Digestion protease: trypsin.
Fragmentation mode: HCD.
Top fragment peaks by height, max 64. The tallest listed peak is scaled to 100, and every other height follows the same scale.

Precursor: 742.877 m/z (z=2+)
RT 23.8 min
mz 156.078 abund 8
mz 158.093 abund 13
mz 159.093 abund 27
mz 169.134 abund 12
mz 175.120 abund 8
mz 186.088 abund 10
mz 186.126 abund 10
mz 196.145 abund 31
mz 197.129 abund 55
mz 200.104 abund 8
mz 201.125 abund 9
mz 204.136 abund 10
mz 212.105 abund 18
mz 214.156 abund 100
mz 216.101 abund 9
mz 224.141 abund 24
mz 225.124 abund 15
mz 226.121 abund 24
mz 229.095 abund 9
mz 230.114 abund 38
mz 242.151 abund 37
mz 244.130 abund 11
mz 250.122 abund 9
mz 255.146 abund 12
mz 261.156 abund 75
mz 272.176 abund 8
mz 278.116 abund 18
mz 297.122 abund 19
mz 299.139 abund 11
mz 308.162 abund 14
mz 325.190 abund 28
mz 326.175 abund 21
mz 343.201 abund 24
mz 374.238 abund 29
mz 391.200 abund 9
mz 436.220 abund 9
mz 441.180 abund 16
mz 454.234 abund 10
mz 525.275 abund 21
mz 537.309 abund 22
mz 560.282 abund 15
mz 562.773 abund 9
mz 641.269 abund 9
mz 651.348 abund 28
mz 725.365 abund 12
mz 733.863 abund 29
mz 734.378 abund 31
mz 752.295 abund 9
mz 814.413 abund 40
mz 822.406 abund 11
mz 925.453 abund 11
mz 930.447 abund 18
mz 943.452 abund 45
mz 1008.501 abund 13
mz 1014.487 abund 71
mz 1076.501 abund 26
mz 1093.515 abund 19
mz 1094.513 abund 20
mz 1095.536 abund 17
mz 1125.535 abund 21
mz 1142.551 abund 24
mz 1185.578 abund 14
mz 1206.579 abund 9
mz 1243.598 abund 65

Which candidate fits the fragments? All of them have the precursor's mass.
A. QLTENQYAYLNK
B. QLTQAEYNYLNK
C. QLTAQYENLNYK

The peptide is QLTQAEYNYLNK (B).

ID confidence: 99%
Labelled peaks:
internal-QA	200.104
internal-TQ-H2O	212.105
a2	214.156
b2-H2O	224.141
b2-NH3	225.124
internal-TQ	230.114
b2	242.151
y2-NH3	244.130
y2	261.156
internal-YN	278.116
b3-H2O	325.190
b3-NH3	326.175
b3	343.201
y3	374.238
internal-NYL	391.200
internal-YNY	441.180
b4-NH3	454.234
b5-NH3	525.275
y4	537.309
y9-H2O^2	562.773
y5	651.348
parent-H2O^2	733.863
y6	814.413
y7-H2O	925.453
y7	943.452
y8	1014.487
y9-NH3	1125.535
y9	1142.551
b10-H2O	1206.579
y10	1243.598